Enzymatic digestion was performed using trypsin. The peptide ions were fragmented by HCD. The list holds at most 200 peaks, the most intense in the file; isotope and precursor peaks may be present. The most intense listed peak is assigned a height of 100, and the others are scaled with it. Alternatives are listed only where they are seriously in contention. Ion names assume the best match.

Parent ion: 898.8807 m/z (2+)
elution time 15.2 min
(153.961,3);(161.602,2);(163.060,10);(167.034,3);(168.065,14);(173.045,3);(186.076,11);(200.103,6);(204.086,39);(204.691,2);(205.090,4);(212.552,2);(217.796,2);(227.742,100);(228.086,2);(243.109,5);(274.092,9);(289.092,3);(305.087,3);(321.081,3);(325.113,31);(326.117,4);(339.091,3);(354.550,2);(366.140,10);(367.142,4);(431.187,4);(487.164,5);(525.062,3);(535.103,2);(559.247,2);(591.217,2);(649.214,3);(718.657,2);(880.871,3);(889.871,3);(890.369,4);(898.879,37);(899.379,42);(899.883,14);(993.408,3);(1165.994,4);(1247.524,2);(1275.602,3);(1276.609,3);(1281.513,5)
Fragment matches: 243.109 -> y2 +HS; 431.187 -> y4 +ST; 993.408 -> y10; 1281.513 -> y13 +SNS; 200.103 -> b2 +AQ; 889.871 -> parent-H2O 2+; 890.369 -> parent-NH3 2+; 898.879 -> parent 2+; 899.379 -> parent 2+ iso1; 899.883 -> parent 2+ iso2
Suggested sequence: AQTTNSNSSSSSDVSTHS (highly likely, 90%)
Elemental formula: C67H109N23O35
Mass error: +0.7 ppm
Intensity explained: 29%
Bonds covered: 5 of 17
Residues the ladder does not order: A1-Q2, T3-N5, S6-S8, S9-V14, S15-T16, H17-S18